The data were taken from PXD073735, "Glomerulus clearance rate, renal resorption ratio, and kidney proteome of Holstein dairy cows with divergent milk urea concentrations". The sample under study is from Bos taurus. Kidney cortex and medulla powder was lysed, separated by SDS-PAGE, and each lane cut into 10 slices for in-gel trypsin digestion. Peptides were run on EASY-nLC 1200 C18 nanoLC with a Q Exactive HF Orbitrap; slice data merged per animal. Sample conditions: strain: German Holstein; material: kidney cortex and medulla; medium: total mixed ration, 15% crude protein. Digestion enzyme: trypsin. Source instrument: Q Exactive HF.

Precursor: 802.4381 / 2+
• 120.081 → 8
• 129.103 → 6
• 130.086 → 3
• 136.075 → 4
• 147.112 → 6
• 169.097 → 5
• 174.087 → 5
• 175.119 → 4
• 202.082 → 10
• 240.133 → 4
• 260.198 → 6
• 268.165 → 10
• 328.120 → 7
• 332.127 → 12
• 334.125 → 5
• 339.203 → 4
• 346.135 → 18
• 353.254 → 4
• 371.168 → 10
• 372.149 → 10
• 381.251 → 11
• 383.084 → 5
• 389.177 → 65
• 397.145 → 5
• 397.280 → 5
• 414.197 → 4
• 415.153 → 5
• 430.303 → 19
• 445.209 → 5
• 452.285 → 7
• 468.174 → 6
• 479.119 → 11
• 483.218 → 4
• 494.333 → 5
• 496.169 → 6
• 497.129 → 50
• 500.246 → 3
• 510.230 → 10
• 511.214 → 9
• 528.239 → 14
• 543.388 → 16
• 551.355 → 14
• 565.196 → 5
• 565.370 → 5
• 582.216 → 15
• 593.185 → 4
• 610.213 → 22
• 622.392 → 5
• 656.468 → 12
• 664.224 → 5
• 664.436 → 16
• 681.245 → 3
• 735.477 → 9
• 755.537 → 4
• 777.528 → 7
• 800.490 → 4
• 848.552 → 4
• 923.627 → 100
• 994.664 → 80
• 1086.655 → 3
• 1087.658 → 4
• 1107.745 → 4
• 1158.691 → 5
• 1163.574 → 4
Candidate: NSGSC[Trioxidation]LAPAVIIGLLK
Assignment confidence: 0.90
Elemental formula: C69H122N18O23S
Theoretical neutral mass: 1602.8651 Da
Error: -2.1 ppm
Explained intensity: 63%
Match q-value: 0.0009
Residues the ladder does not order: N1-S2, G3-S4, P8-A9, G13-L14
Ions assigned: y1-H2O = 129.103; y1-NH3 = 130.086; y1 = 147.112; internal-AP = 169.097; a2 = 174.087; b2 = 202.082; internal-APA = 240.133; y2 = 260.198; internal-PAV = 268.165; b4-H2O = 328.120; internal-APAV = 339.203; b4 = 346.135; internal-PAVI = 381.251; internal-SGSC[Trioxidation] = 383.084; internal-AVII = 397.280; y4 = 430.303; b5-H2O = 479.119; internal-PAVII = 494.333; b5 = 497.129; y5 = 543.388; internal-PAVIIG = 551.355; a6 = 582.216; b6-NH3 = 593.185; b6 = 610.213; y6 = 656.468; b7-NH3 = 664.224; b7 = 681.245; y7 = 755.537; y9 = 923.627; y10 = 994.664; y11 = 1107.745